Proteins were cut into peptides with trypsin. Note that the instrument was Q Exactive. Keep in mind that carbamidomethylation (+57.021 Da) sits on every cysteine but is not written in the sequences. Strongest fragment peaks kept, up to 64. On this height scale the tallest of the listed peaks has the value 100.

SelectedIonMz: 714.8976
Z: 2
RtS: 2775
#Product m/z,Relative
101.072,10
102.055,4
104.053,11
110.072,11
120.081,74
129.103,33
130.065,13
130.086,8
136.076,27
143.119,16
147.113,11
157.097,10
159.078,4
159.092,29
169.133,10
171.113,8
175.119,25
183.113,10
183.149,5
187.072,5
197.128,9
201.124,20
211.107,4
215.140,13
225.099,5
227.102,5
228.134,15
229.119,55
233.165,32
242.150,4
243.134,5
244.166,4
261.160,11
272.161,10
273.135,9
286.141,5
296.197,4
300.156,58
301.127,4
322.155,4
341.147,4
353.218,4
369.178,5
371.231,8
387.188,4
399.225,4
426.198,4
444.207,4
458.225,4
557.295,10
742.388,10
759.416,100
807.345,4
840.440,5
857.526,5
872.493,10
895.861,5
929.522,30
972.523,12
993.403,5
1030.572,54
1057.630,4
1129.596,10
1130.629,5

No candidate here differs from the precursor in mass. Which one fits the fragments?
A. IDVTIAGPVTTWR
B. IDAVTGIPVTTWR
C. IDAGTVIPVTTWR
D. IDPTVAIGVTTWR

IDAVTGIPVTTWR, labeled B. Matched b and y ion counts: 3 for A, 9 for B, 7 for C and 2 for D.

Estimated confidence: confident, 99%
Fragment annotation: 143.119: int(AV-28), 159.078: int(TG), 159.092: W immonium, 169.133: int(PV-28), 171.113: int(AV), 175.119: y1, 187.072: int(DA), 197.128: int(PV), 201.124: a2, 211.107: b2-18, 229.119: b2, 272.161: a3, 286.141: int(DAV), 300.156: b3, 371.231: a4, 387.188: int(DAVT), 399.225: b4, 557.295: b6, 742.388: y6-17, 759.416: y6, 872.493: y7, 929.522: y8, 1030.572: y9